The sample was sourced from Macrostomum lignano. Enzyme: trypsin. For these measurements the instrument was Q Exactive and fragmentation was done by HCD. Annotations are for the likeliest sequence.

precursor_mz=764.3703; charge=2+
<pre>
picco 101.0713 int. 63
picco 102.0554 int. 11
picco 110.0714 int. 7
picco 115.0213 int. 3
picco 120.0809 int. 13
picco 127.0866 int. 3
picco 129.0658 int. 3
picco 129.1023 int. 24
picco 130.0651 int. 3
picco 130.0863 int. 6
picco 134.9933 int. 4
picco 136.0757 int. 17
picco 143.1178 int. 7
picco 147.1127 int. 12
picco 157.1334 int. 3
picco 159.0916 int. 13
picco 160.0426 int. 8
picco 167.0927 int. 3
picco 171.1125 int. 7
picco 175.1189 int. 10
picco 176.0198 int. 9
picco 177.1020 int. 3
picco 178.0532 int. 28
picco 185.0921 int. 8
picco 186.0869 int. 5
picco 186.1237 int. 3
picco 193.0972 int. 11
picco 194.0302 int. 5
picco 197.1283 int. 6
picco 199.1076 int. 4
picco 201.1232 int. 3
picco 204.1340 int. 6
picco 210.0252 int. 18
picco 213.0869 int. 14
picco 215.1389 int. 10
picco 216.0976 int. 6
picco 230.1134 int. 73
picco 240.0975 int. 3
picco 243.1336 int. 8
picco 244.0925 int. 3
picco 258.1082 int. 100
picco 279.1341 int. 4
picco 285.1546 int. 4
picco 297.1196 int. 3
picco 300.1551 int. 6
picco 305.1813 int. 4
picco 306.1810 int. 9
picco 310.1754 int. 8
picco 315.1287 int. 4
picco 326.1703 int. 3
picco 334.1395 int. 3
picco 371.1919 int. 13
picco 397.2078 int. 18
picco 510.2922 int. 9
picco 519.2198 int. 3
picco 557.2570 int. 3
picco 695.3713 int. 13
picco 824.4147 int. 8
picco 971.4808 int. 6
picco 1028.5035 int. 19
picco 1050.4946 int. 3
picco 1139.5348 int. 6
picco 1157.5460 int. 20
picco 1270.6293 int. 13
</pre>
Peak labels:
| m/z | ion |
|---|---|
| 147.1127 | y1 +K |
| 310.1754 | y2 +Y |
| 397.2078 | y3 +S |
| 510.2922 | y4 +I |
| 695.3713 | y6 +GQ |
| 824.4147 | y7 +E |
| 971.4808 | y8 +F |
| 1028.5035 | y9 +G |
| 1157.5460 | y10 +E |
| 1270.6293 | y11 +I |
| 129.0658 | b1 +[Carbamidomethyl]-A |
| 258.1082 | b2 +E |
| 371.1919 | b3 +I |
| 557.2570 | b5 +EG |
| 129.1023 | y1-H2O |
| 130.0863 | y1-NH3 |
| 1139.5348 | y10-H2O |
| 240.0975 | b2-H2O |
| 101.0713 | a1 |
| 230.1134 | a2 |
| 186.0869 | int(GQ) |
| 201.1232 | int(IS) |
| 215.1389 | int(EI-CO) |
| 243.1336 | int(EI) |
| 297.1196 | int(EGQ-H2O) |
| 300.1551 | int(IEG) |
| 315.1287 | int(EGQ) |
| 334.1395 | int(EGF) |
| 102.0554 | Imm-E |
| 120.0809 | Imm-F |
| 136.0757 | Imm-Y |
Proposed peptide: [Carbamidomethyl]-AEIEGFEGQISYK [75%] / AE[Carbamidomethyl]IEGFEGQISYK [10%]
Neutral mass: 1526.726 Da